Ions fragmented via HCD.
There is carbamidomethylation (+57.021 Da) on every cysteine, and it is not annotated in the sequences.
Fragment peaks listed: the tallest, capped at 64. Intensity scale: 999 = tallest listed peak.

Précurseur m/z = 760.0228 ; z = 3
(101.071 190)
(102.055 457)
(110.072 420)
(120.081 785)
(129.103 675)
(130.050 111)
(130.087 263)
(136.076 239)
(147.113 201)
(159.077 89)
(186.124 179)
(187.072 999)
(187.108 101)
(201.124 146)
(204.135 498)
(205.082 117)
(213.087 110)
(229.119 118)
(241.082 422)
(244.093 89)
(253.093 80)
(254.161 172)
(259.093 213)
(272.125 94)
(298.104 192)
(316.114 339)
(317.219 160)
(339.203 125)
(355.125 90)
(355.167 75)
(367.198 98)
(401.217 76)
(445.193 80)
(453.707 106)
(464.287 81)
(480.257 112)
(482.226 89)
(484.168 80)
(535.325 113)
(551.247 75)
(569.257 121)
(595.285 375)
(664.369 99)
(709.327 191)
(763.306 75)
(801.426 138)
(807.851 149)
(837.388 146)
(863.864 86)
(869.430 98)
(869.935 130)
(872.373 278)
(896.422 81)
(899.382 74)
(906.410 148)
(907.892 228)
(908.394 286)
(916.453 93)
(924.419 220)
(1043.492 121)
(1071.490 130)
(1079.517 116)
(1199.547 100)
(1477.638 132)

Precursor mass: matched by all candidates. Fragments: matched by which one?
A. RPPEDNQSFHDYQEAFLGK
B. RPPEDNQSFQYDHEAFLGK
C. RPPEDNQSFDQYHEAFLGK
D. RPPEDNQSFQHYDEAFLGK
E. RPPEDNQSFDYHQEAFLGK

B
How many b and y ions match? 17 for A, 23 for B, 20 for C, 19 for D and 17 for E.

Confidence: 99%
Marked peaks: 120.08 (F immonium); 129.10 (y1-H2O); 204.14 (y2); 102.06 (E immonium); 110.07 (H immonium); 595.29 (b5); 908.39 (b15++ iso1); 872.37 (b14++); 130.09 (y1-NH3); 136.08 (Y immonium); 907.89 (b15++); 924.42 (b8); 147.11 (y1); 709.33 (b6); 101.07 (Q immonium); 186.12 (y2-H2O); 254.16 (b2); 317.22 (y3); 807.85 (b13++); 906.41 (b8-H2O); 837.39 (b7); 801.43 (y7); 1477.64 (b12); 1071.49 (b9); 1043.49 (a9); 1079.52 (y9); 535.33 (y5); 480.26 (b4); 453.71 (b8-H2O++); 187.11 (y2-NH3); 1199.55 (b10); 664.37 (y6); 916.45 (y8); 863.86 (b14-NH3++); 464.29 (y4); 896.42 (a8); 253.09 (DH internal); 401.22 (y7++); 355.17 (b6++); 899.38 (b15-NH3++)